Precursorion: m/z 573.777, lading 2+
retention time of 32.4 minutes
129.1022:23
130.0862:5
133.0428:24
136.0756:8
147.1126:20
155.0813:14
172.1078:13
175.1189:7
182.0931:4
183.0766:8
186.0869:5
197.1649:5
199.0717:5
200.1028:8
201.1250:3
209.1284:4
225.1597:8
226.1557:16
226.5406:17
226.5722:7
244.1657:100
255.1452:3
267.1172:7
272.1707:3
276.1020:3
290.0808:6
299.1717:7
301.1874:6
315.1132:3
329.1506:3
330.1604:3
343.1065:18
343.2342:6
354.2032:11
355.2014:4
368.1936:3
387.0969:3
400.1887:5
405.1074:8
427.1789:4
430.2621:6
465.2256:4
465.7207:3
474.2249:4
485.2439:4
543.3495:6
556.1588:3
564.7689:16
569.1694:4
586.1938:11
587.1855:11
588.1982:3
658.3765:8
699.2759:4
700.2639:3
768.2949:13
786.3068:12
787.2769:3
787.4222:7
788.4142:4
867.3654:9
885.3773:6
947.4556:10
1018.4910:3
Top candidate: QAC(+57.02)EDLSVPK
Probability: 0.99
Chemical formula: C47H79N13O18S
Explained intensity: 65%
Backbone bonds with an ion: 9 of 9
From protein: WxcM-like protein,NAD dependent epimerase/dehydratase family protein (Ferpe_0105, H9U9S4)
Position in protein: 217-226
Species: Fervidobacterium pennivorans
Fragment matches:
129.1022:23 "y1-H2O"
130.0862:5 "y1-NH3"
133.0428:24 "C(cam) immonium"
136.0756:8 "?"
147.1126:20 "y1"
155.0813:14 "?"
172.1078:13 "a2"
175.1189:7 "?"
182.0931:4 "b2-H2O"
183.0766:8 "b2-NH3"
186.0869:5 "?"
197.1649:5 "?"
199.0717:5 "?"
200.1028:8 "b2"
201.1250:3 "int. LS"
209.1284:4 "?"
225.1597:8 "?"
226.1557:16 "y2-H2O"
226.5406:17 "?"
226.5722:7 "?"
244.1657:100 "y2"
255.1452:3 "?"
267.1172:7 "?"
272.1707:3 "?"
276.1020:3 "?"
290.0808:6 "int. C(+57.02)E"
299.1717:7 "?"
301.1874:6 "?"
315.1132:3 "?"
329.1506:3 "?"
330.1604:3 "?"
343.1065:18 "b3-NH3"
343.2342:6 "y3"
354.2032:11 "?"
355.2014:4 "?"
368.1936:3 "?"
387.0969:3 "int. C(+57.02)ED-H2O"
400.1887:5 "?"
405.1074:8 "int. C(+57.02)ED"
427.1789:4 "?"
430.2621:6 "y4"
465.2256:4 "y8-H2O++"
465.7207:3 "?"
474.2249:4 "y8++"
485.2439:4 "?"
543.3495:6 "y5"
556.1588:3 "?"
564.7689:16 "p-H2O++"
569.1694:4 "?"
586.1938:11 "b5-H2O"
587.1855:11 "?"
588.1982:3 "?"
658.3765:8 "y6"
699.2759:4 "b6-H2O"
700.2639:3 "b6-NH3"
768.2949:13 "?"
786.3068:12 "b7-H2O"
787.2769:3 "?"
787.4222:7 "y7"
788.4142:4 "?"
867.3654:9 "?"
885.3773:6 "b8-H2O"
947.4556:10 "y8"
1018.4910:3 "y9"

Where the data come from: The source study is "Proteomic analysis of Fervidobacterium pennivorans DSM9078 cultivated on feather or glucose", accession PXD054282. Sample origin: Fervidobacterium pennivorans DSM 9078. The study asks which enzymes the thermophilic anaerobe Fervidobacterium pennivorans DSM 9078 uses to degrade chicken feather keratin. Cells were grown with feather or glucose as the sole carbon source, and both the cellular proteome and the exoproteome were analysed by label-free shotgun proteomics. Sample details: strain: DSM 9078; genome: CP003260. Digestion: trypsin. The data come from Orbitrap Exploris 480.